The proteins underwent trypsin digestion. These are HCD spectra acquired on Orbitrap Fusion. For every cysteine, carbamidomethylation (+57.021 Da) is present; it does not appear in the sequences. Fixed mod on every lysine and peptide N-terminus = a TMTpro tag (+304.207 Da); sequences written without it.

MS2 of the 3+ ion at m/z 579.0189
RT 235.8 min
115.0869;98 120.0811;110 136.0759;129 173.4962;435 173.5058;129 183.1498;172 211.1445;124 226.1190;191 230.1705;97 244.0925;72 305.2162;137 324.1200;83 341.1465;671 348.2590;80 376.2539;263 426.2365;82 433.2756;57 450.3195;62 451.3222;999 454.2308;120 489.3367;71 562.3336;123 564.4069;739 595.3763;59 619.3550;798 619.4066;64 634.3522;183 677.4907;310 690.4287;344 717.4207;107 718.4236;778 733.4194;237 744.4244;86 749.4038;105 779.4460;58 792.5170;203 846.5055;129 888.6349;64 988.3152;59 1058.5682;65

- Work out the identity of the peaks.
  y1 at 451.3222; y2 at 564.4069; y3 at 677.4907; y4 at 792.5170; b1 at 376.2539; b2 at 562.3336; b3 at 619.3550; b4 at 718.4236; b7 at 1058.5682; a1 at 348.2590; a4 at 690.4287; internal PQ at 226.1190; internal QD at 244.0925; internal PQD at 341.1465; internal PQDL at 454.2308; tag ion at 305.2162

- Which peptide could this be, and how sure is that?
  AWGVPQDLIK - 99%

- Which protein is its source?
  Deubiquitinating protein VCPIP1 (Vcpip1, Q8CDG3), residues 376 to 385.

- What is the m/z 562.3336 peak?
  The peak at m/z 562.3336 is assigned to b2, which represents the first 2 residues (AW), charge 1+.